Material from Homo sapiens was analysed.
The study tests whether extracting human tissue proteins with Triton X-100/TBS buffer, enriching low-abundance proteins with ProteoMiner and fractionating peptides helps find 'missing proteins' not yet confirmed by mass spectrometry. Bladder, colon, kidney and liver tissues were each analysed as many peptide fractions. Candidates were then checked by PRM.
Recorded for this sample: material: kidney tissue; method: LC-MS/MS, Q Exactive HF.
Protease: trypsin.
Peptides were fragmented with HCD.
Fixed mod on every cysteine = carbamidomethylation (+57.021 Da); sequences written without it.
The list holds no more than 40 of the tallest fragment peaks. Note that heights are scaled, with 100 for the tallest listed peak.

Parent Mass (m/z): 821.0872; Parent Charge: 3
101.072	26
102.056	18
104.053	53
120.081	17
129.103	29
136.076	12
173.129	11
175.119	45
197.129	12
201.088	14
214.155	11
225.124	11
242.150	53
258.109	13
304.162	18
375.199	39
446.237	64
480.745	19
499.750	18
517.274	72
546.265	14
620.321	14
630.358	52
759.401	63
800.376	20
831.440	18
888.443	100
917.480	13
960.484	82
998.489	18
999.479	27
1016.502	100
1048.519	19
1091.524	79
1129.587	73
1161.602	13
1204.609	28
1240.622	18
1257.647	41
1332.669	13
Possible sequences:
  [+43.0058]-KLKSMEAEMIQLQEELAAAER, 0.70
  KLK[+43.0058]SMEAEMIQLQEELAAAER, 0.25
Localization is not certain.
Source protein: Myosin-9 (MYH9, P35579); Residues: 1674-1694; Species: Homo sapiens
What each peak is (best match):
175.119,y1+
304.162,y2+
375.199,y3+
446.237,y4+
517.274,y5+
630.358,y6+
759.401,y7+
888.443,y8+
1016.502,y9+
1129.587,y10+
1257.647,y11+
831.440,b7+
960.484,b8+
480.745,b8++
1091.524,b9+
546.265,b9++
1204.609,b10+
1332.669,b11+
998.489,y9-H2O+
999.479,y9-NH3+
499.750,y9-H2O++
1240.622,y11-NH3+
620.321,y11-H2O++
242.150,b4-NH3++
201.088,internal EA
258.109,internal QE
101.072,Imm-Q
102.056,Imm-E
104.053,Imm-M